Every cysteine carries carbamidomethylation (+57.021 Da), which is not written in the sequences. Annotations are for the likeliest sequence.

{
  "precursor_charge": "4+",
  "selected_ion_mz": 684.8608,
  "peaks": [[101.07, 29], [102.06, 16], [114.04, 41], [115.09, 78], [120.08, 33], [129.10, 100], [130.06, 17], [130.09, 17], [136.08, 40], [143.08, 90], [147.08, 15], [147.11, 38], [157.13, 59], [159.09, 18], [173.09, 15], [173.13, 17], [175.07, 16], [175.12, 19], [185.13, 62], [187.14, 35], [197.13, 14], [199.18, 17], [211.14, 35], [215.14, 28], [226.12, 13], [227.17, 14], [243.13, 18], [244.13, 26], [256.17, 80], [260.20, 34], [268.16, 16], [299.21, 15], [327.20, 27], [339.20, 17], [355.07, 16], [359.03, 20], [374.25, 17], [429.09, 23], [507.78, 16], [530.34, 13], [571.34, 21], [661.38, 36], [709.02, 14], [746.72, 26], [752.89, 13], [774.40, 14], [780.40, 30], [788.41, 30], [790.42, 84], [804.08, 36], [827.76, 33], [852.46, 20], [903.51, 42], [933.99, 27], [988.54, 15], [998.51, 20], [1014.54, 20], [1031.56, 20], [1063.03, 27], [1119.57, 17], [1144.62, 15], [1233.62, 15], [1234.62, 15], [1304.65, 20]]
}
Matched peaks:
- y1 +K, 147.11
- y2 +L, 260.20
- y4 +NR, 530.34
- y5 +M, 661.38
- y6 +E, 790.42
- y7 +I, 903.51
- y8 +Q, 1031.56
- y10 +SD, 1233.62
- y11 +A, 1304.65
- y13²⁺ +TV, 752.89
- y14²⁺ +A, 788.41
- y15²⁺ +K, 852.46
- y16²⁺ +Y, 933.99
- y17²⁺ +E, 998.51
- y18²⁺ +E, 1063.03
- y18³⁺, 709.02
- y19²⁺ +L, 1119.57
- y19³⁺, 746.72
- y20³⁺ +T, 780.40
- y21³⁺ +A, 804.08
- y22³⁺ +A, 827.76
- b2 +AA, 143.08
- b3 +L, 256.17
- b4 +A, 327.20
- y1-H2O, 129.10
- y1-NH3, 130.09
- y8-NH3, 1014.54
- y8-NH3²⁺, 507.78
- a2, 115.09
- a4, 299.21
- internal AL-CO, 157.13
- internal AT, 173.09
- internal AL, 185.13
- internal TL-CO, 187.14
- internal TL-H2O, 197.13
- internal TL, 215.14
- internal AAT-H2O, 226.12
- internal LE, 243.13
- internal AAT, 244.13
- immonium Q, 101.07
- immonium E, 102.06
- immonium Y, 136.08
- y10 M+1, 1234.62
Candidates:
- AALAATLEEYKATVASDQIEMNRLK	0.99
Theoretical neutral mass: 2735.4164 Da; Error: -0.8 ppm; Matched intensity: 77%; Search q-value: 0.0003; Protein match: Cytospin-A (Specc1l, Q2KN98); Species: Mus musculus; Neutral mass: 2735.414 Da

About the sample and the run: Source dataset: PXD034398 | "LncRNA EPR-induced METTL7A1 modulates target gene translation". The sample was sourced from Mus musculus. Anti-FLAG immunoaffinity purification from lysates of NMuMG cells stably expressing FLAG-METTL7A1 or empty vector; proteins analysed by LC-MS/MS on a Q Exactive. The digesting enzyme was trypsin. The measurements were made on Q Exactive.